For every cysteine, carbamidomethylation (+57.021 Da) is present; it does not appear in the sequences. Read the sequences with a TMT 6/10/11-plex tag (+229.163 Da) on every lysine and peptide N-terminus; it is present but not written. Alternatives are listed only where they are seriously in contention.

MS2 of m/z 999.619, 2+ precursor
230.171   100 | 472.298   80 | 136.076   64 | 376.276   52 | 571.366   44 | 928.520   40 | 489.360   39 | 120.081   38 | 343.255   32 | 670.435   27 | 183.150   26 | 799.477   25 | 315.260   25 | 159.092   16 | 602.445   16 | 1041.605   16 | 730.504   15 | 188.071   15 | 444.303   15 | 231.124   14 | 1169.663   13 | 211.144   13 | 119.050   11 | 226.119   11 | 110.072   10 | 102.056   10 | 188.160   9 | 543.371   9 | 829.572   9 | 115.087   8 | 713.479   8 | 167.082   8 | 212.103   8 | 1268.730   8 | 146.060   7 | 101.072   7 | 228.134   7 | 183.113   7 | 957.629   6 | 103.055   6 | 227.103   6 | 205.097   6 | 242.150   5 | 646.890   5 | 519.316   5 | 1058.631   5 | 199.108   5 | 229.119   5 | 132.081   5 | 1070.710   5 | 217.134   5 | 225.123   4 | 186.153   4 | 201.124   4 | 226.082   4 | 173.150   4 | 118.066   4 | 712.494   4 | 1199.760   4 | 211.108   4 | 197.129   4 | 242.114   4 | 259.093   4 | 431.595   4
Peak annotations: y1 +K (376.276), y2 +L (489.360), y3 +I (602.445), y4 +Q (730.504), y5 +V (829.572), y6 +Q (957.629), y7 +L (1070.710), y8 +E (1199.760), b1 +I (343.255), b2 +E (472.298), b3 +V (571.366), b4 +V (670.435), b5 +E (799.477), b6 +E (928.520), b7 +L (1041.605), b8 +Q (1169.663), b9 +V (1268.730), y4-H2O (712.494), y4-NH3 (713.479), a1 (315.260), a2 (444.303), a3 (543.371), internal-EV-CO (201.124), internal-EV-H2O (211.108), internal-QV (228.134), internal-EV (229.119), internal-LQ (242.150), internal-EE (259.093), Imm-Q (101.072), Imm-E (102.056), tag ion (230.171)
Rank 1: IEVVEELQVQILK
Conf.: 0.99
Modified residues: only the fixed ones | Formula: C86[13C]8H162N18[15N]2O26 | Bonds covered: 12 of 12 | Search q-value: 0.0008 | Measured neutral mass: 1997.223 Da | Stretches of unproven order: none

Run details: This sample is of Mus musculus origin. Experimental condition: strain: C57BL/6 background; material: tibialis anterior muscle; health: mixed: healthy and Duchenne muscular dystrophy models; multiplexed genotypes: wild type, mdx, mdx52 (3 mice each); fraction: IEF fraction 33. Enzyme used for proteolysis: trypsin. Acquisition details: instrument Q Exactive, fragmentation HCD.